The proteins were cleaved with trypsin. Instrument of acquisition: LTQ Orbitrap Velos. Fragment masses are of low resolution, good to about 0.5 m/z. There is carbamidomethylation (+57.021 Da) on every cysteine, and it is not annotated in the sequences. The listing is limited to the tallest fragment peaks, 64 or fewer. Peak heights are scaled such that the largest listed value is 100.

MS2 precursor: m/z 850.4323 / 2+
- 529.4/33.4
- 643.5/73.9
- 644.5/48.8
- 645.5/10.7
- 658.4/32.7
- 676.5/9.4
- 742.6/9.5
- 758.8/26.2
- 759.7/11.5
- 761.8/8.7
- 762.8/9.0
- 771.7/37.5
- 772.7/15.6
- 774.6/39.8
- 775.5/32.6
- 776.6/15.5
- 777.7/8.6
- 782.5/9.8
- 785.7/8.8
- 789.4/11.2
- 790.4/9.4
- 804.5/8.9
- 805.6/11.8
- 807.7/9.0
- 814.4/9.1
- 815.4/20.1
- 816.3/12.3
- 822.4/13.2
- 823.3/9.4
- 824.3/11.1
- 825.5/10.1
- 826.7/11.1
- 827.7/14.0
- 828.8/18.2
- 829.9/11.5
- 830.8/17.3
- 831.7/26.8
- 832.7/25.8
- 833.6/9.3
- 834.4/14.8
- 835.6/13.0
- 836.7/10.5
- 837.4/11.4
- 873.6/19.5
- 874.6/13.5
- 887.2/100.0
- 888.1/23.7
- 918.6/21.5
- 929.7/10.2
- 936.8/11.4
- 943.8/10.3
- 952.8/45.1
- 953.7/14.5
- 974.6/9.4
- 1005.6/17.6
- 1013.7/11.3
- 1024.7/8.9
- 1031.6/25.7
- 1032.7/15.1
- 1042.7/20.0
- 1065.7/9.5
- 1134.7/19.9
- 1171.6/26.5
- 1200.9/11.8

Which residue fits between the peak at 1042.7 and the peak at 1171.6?
The residue mass of glutamate (E) is 129.0, which matches the gap of 128.9.

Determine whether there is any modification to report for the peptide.
No, there is none to report.

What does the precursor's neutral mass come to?
Neutral mass: 1698.850 Da; formula: (m/z − 1.00728) × 2.

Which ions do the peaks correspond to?
529.4 y(5) | 658.4 y(6) | 771.7 y(7) | 772.7 y(7) 13C | 782.5 b(7) | 918.6 y(8) | 1005.6 y(9) | 1042.7 b(9) | 1134.7 y(10) | 1171.6 b(10)

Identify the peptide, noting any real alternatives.
FYAAIESFLEPAVSR
Confidence in the match: 0.99

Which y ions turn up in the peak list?
y5, y6, y7, y8, y9 and y10.

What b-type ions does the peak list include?
b7, b9 and b10.

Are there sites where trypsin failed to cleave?
None were missed.